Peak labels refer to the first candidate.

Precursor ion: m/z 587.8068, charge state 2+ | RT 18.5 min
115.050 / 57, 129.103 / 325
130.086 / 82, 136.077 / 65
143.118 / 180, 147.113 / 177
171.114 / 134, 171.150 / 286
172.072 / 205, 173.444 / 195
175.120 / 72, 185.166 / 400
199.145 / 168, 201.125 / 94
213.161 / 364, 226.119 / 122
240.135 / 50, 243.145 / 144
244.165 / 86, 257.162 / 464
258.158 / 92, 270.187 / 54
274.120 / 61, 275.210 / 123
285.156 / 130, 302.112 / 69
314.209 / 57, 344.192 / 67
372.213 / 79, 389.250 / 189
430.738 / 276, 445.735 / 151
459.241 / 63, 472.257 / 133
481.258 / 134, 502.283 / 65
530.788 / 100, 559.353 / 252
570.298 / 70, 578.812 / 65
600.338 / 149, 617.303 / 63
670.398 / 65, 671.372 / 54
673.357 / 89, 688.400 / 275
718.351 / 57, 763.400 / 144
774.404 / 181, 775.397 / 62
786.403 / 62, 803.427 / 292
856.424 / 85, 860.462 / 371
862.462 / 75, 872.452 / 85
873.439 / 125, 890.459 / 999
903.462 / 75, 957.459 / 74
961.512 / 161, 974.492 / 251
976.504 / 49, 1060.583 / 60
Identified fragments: y1 +K at 147.113 | y2 +K at 275.210 | y3 +N at 389.250 | y5 +GL at 559.353 | y6 +E at 688.400 | y7 +D at 803.427 | y8 +S at 890.459 | y8++ at 445.735 | y9++ +L at 502.283 | y10++ +G at 530.788 | b2 +GG at 115.050 | b3 +G at 172.072 | b4 +L at 285.156 | y1-H2O at 129.103 | y1-NH3 at 130.086 | y6-H2O at 670.398 | y6-NH3 at 671.372 | y7-NH3 at 786.403 | y8-H2O at 872.452 | y8-NH3 at 873.439 | a4 at 257.162
Leading candidate: GGGLSDEGLNKK
Match confidence: 0.99
Competing matches: n/a
Theoretical neutral mass: 1173.5990 Da; Share of listed intensity explained: 44%; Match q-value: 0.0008; From protein: Nicotinate-nucleotide--dimethylbenzimidazole phosphoribosyltransferase (cobT, Q8RF14); Location: 206-217; Protein's organism: Fusobacterium nucleatum; Observed mass: 1173.599 Da

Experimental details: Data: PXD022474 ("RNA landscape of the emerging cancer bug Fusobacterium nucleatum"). The sample under study is from Fusobacterium nucleatum subsp. nucleatum ATCC 23726. Protease: trypsin. MS/MS on Orbitrap Fusion, fragmentation by HCD.